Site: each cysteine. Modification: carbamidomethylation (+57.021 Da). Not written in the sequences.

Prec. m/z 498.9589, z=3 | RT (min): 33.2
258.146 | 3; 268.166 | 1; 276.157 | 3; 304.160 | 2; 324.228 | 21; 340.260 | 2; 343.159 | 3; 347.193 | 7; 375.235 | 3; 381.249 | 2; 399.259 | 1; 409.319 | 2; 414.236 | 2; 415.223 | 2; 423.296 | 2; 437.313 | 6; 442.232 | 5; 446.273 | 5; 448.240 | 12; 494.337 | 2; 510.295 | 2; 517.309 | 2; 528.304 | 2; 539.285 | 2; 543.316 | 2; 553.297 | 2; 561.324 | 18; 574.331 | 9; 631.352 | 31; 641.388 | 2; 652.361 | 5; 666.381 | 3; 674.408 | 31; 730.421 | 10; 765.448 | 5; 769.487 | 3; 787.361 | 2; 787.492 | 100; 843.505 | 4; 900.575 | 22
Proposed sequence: AGVDVPILVGGAALSR, 0.99
Modifications: none; Molecular formula: C66H115N19O20; Monoisotopic mass: 1493.8566 Da; Share of listed intensity explained: 32%; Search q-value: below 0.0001; From protein: Methionine synthase (metH, Q1DAW7); Protein positions: 785-800; Neutral mass: 1493.855 Da; Residues whose order the peaks leave open: A1-D4, L14-R16
Peak identities:
375.235	y3
446.273	y4
517.309	y5
574.331	y6
631.352	y7
730.421	y8
843.505	y9
343.159	b4
442.232	b5
539.285	b6
652.361	b7
765.448	b8
414.236	a5
324.228	int PIL
423.296	int VPIL

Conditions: Taxon: Myxococcus xanthus DK 1622. Conditions of this sample: strain: DK1622 background; material: cells. Enzymatic digestion was performed using trypsin. Run on Orbitrap Exploris 480, fragmented with HCD.